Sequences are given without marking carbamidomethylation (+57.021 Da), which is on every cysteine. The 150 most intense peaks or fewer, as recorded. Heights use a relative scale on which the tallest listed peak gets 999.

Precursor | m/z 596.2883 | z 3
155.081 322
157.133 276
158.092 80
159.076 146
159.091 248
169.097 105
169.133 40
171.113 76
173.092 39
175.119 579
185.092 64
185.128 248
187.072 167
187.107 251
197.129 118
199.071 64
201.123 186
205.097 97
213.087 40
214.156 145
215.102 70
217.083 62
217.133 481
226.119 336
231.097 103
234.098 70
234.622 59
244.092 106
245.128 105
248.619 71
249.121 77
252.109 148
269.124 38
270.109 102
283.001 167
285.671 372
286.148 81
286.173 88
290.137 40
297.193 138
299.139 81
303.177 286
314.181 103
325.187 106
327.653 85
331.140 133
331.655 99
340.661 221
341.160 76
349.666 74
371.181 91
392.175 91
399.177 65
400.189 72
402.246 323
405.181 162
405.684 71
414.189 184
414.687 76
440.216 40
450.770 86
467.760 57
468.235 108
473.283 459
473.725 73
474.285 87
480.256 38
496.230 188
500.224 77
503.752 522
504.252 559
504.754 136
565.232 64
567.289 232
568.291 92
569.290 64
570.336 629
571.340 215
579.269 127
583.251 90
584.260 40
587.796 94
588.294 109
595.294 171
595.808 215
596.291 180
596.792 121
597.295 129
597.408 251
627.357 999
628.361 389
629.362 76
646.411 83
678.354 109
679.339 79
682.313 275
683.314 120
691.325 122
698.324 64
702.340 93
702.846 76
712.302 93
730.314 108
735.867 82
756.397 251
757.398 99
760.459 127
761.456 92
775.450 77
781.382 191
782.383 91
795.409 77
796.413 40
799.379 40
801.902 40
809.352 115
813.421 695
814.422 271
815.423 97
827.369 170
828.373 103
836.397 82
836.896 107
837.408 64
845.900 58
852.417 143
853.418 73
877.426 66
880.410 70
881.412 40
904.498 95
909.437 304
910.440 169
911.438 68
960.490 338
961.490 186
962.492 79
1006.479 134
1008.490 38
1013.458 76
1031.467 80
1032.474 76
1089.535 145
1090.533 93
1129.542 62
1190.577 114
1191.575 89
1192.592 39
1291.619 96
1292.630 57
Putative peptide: PFGGHTTEFGEGPAVQR (confidence 0.99)
PTMs: none
Elemental formula: C79H115N23O25
Error: -0.2 ppm
Explained intensity: 56%
From protein: Succinate dehydrogenase flavoprotein subunit (sdhA, Q5LXE8)
Protein positions: 121-137
Protein's organism: Ruegeria pomeroyi
Assignments: int. GP 155.081; y1-17 158.092; int. GE-28 159.076; int. PA 169.097; int. AV 171.113; y1 175.119; int. GE 187.072; int. FG 205.097; int. TE-18 213.087; a2 217.133; int. GPA 226.119; int. TE 231.097; int. GEG 244.092; b2 245.128; b5^2 248.619; int. GGH 252.109; y5^2 285.671; y2-17 286.148; y5^2 13C 286.173; b6-18^2 290.137; b6^2 299.139; y2 303.177; y6^2 314.181; int. GPAV 325.187; b7-18^2 340.661; b7-18^2 13C 341.160; b7^2 349.666; int. FGGH 399.177; y3 402.246; b8-18^2 405.181; b8-18^2 13C 405.684; b8^2 414.189; b8^2 13C 414.687; a5 468.235; y4 473.283; y4 13C 474.285; b5 496.230; y5 570.336; y5 13C 571.340; b6-18 579.269; precursor^3 596.291; y6 627.357; y6 13C 628.361; y6 13C2 629.362; b7 698.324; y7 756.397; y7 13C 757.398; y8-18 795.409; y8-18 13C 796.413; b8-18 809.352; y8 813.421; y8 13C 814.422; y8 13C2 815.423; b8 827.369; b8 13C 828.373; y16-18^2 836.397; y16-17^2 836.896; y9 960.490; y9 13C 961.490; y9 13C2 962.492; b10 1031.467; b10 13C 1032.474; y10 1089.535; y10 13C 1090.533; y11 1190.577; y11 13C 1191.575; y12 1291.619; y12 13C 1292.630

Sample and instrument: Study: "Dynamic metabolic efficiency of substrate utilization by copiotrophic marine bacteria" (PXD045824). Species listed for the study: Alteromonas macleodii and Ruegeria pomeroyi DSS-3. The digest was prepared with trypsin. Instrument used: Orbitrap Fusion.